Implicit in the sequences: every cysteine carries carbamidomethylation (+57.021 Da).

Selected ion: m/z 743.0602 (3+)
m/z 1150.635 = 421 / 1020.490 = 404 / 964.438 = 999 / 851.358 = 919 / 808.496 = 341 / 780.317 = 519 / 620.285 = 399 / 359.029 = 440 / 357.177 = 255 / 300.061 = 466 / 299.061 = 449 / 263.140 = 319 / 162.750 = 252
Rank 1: KVQPLEIVQDLLACGGETEK [90%]
PTMs: only the fixed ones
Formula: C96H163N25O33S
Calculated mass: 2226.1566 Da
Precursor error: +1.0 ppm
Intensity explained: 62%
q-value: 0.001
Protein: NF-kappa-B-repressing factor (NEZAVI_LOCUS11196, A0A9P0HI53)
Position in protein: 516-535
Measured neutral mass: 2226.159 Da
Order not shown by the fragments: K1-I7, V8-D10, G15-K20
Marked peaks: 964.438: y9 | 851.358: y8 | 780.317: y7 | 1150.635: b10 | 620.285: y6 | 808.496: b7 | 357.177: internal QDL

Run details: Species sampled: Nezara viridula. Conditions of this sample: material: salivary glands; sex and stage: mature female; extract: soluble protein extract, trypsin digest. Protease: trypsin. MS used: Q Exactive Plus.